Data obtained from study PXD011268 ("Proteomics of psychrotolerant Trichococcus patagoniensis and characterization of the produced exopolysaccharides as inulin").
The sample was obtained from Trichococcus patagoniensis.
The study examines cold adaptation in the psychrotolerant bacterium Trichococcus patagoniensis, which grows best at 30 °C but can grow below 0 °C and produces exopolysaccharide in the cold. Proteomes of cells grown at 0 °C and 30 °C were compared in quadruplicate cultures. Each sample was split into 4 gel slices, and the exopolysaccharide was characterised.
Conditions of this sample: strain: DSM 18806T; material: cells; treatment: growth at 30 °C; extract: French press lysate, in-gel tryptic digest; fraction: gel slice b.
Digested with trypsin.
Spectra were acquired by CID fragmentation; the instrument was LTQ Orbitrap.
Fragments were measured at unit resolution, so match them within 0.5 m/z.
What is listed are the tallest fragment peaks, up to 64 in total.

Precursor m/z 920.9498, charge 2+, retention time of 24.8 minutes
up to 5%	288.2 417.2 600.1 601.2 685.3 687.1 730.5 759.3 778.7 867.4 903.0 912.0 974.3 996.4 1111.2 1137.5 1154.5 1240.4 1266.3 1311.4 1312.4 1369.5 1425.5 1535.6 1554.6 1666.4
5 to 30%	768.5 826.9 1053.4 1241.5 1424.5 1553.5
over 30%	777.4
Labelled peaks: 417.2 [y3+] | 601.2 [y5+] | 867.4 [y7+] | 996.4 [y8+] | 1053.4 [y9+] | 1154.5 [y10+] | 1241.5 [y11+] | 826.9 [y16++] | 600.1 [b7+] | 974.3 [b11+] | 1240.4 [b13+] | 1311.4 [b14+] | 1424.5 [b15+] | 768.5 [y15-H2O++ or b16-H2O++] | 777.4 [y15++ or b16++] | 1553.5 [y15+ or b16+] | 912.0 [prec-H2O++] | 1312.4 [b14+ 13C] | 1425.5 [b15+ 13C]
Candidate: GMVPSGASTGEHEAIELR, 99%
Formula: C76H125N23O28S
Monoisotopic mass: 1839.8785 Da
Explained intensity: 86%